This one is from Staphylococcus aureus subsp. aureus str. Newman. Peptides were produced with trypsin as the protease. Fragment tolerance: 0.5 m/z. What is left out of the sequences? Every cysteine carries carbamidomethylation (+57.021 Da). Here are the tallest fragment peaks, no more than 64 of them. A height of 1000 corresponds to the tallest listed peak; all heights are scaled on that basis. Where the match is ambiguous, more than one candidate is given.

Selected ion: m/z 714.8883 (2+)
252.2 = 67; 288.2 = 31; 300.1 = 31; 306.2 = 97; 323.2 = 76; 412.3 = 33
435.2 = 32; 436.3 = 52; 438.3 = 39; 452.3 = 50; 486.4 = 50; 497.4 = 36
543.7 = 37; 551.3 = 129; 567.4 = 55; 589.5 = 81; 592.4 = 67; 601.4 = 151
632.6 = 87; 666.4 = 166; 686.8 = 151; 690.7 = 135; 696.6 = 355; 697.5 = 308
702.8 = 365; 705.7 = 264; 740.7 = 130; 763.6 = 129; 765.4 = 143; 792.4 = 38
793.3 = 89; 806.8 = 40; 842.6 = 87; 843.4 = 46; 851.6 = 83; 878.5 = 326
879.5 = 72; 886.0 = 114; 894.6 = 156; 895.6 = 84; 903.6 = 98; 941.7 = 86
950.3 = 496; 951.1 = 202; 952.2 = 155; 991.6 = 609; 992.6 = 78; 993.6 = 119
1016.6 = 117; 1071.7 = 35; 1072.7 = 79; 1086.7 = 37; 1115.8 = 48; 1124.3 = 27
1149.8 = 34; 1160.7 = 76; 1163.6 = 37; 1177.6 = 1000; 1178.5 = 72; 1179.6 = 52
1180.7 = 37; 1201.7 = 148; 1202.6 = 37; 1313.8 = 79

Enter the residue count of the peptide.
Its length is 12 residues.

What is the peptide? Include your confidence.
1) NIEGHDVLLWK[+8.0142]P (confidence 0.99)

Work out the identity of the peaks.
- 1177.6: b10+
- 991.6: b9+
- 878.5: y7+ or b8+
- 705.7: p-H2O++
- 666.4: b6+
- 601.4: y10++
- 1201.7: y10+
- 765.4: b7+
- 551.3: b5+ or y4+
- 763.6: y6+
- 589.5: b10++
- 1072.7: y9+
- 1313.8: b11+
- 992.6: b9+ isotope
- 1160.7: b10-NH3+
- 1178.5: b10+ isotope
- 592.4: y10-H2O++
- 252.2: y2+
- 438.3: y3+
- 1202.6: y10+ isotope

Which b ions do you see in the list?
b6, b7, b9, b10 and b11.